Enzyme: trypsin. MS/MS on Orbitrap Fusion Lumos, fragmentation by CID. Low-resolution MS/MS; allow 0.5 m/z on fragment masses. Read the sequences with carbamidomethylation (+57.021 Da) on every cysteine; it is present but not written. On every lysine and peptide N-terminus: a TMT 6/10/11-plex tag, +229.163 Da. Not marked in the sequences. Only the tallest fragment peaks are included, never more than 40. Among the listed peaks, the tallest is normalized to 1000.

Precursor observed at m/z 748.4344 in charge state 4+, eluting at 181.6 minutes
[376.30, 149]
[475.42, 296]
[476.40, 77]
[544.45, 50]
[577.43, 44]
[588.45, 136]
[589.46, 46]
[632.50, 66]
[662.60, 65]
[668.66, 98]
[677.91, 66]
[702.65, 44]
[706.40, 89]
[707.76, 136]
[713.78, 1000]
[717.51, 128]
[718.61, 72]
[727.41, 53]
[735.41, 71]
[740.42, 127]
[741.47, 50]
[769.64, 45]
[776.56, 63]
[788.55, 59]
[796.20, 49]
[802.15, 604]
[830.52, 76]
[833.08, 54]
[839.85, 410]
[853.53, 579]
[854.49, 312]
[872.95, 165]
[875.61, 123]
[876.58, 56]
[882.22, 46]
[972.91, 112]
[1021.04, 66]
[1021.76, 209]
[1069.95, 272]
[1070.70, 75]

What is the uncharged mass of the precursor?
Mass (neutral) 2989.708 Da, computed as (m/z − 1.00728) × 4.

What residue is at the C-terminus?
Lysine, written K.

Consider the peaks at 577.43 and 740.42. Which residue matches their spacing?
The step is 162.99; tyrosine (Y) has residue mass 163.06 and matches it.

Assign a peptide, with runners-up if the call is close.
ISFYIPPPATHTLPTHLSAEIVK (0.99)

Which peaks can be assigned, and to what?
y1	376.30
y2	475.42
y3	588.45
y4	717.51
y5	788.55
y6	875.61
y16++	972.91
y17++	1021.04
y18++	1069.95
y18+++	713.78
b3	577.43
b4	740.42
b5	853.53
b11++	727.41
b16+++	668.66
b17+++	706.40
b20+++	802.15
b21+++	839.85
y18-H2O+++ or y18-NH3+++	707.76
y2 isotope	476.40
y3 isotope	589.46
y4 isotope	718.61
b4 isotope	741.47
b5 isotope	854.49
y6 isotope	876.58

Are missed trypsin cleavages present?
No site was missed.